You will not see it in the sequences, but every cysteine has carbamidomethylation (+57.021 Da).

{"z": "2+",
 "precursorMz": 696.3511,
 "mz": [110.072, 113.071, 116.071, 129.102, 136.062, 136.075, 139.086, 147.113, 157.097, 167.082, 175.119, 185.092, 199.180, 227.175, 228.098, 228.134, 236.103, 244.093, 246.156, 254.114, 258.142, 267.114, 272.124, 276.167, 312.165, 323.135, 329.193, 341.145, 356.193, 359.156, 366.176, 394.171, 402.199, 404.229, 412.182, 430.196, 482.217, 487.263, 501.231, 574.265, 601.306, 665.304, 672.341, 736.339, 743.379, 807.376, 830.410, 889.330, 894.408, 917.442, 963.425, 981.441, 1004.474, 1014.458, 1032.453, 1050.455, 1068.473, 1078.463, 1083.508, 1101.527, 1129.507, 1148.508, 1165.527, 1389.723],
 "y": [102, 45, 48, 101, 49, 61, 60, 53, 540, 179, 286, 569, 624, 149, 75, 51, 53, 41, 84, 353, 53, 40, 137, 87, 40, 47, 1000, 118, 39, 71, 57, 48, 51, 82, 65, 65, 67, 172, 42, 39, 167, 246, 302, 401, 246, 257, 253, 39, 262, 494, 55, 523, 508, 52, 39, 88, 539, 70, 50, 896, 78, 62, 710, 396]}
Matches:
  LLPSSSAANM[Oxidation]QTR: 99%
Modified residues: oxidation on M10 | Formula: C56H98N18O21S | Monoisotopic mass: 1390.6875 Da | Error: +0.1 ppm | Intensity explained: 65% | Bonds covered: 10 of 12 | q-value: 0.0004 | Precursor neutral mass: 1390.688 Da
Fragment annotation:
- y(1), 175.119
- y(2), 276.167
- y(3), 404.229
- y(5), 665.304
- y(6), 736.339
- y(7), 807.376
- y(8), 894.408
- y(9), 981.441
- y(10), 1068.473
- y(11), 1165.527
- b(2), 227.175
- y(4)-CH4SO, 487.263
- y(5)-CH4SO, 601.306
- y(6)-CH4SO, 672.341
- y(7)-CH4SO, 743.379
- y(8)-CH4SO, 830.410
- y(9)-CH4SO, 917.442
- y(9)-H2O, 963.425
- y(9)-H2O²⁺, 482.217
- y(10)-CH4SO, 1004.474
- y(10)-H2O, 1050.455
- y(11)-CH4SO, 1101.527
- y(11)-NH3, 1148.508
- y(11)-H2O²⁺, 574.265
- a(2), 199.180
- int. PSS-H2O, 254.114
- int. PSS, 272.124
- int. PSSS, 359.156
- int. PSSSA, 430.196
- int. PSSSAA, 501.231

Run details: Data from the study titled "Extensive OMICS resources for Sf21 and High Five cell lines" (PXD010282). Species listed for the study: Spodoptera frugiperda and Trichoplusia ni. Sample conditions: strain: Sf21; material: cells; extract: tryptic peptides, high pH reversed-phase prefractionated; method: MaxQuant Andromeda peak list, HCD FTMS. Digestion: trypsin. Where isotope peaks gave a fragment's charge, it was converted to its singly charged m/z.